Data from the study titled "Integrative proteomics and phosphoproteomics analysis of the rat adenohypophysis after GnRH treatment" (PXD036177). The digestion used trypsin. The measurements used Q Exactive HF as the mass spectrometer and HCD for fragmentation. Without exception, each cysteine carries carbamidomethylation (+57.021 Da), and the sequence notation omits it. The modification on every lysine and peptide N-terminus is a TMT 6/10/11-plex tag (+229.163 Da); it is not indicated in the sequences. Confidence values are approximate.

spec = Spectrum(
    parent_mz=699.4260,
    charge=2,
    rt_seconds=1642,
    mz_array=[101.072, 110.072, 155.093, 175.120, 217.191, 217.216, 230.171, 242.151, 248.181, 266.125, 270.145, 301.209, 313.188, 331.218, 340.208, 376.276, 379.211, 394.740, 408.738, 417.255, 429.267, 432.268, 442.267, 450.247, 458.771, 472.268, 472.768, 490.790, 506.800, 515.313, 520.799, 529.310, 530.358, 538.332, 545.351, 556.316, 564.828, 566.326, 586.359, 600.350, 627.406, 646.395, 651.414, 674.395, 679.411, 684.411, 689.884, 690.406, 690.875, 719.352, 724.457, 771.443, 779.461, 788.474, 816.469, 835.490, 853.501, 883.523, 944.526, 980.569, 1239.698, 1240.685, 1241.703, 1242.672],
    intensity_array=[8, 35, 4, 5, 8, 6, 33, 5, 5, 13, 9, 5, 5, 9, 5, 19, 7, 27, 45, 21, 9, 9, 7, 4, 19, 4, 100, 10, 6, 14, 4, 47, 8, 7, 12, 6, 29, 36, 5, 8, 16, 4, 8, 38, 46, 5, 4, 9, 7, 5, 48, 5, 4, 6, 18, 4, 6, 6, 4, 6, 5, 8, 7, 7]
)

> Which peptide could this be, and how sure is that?
1. TTIEPPPGK, confident

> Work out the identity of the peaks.
376.276  y1+ +K
627.406  y4+ +PPG
724.457  y5+ +P
853.501  y6+ +E
331.218  b1+ +T
432.268  b2+ +T
545.351  b3+ +I
674.395  b4+ +E
771.443  b5+ +P
835.490  y6-H2O+
646.395  a4+
230.171  cleaved tag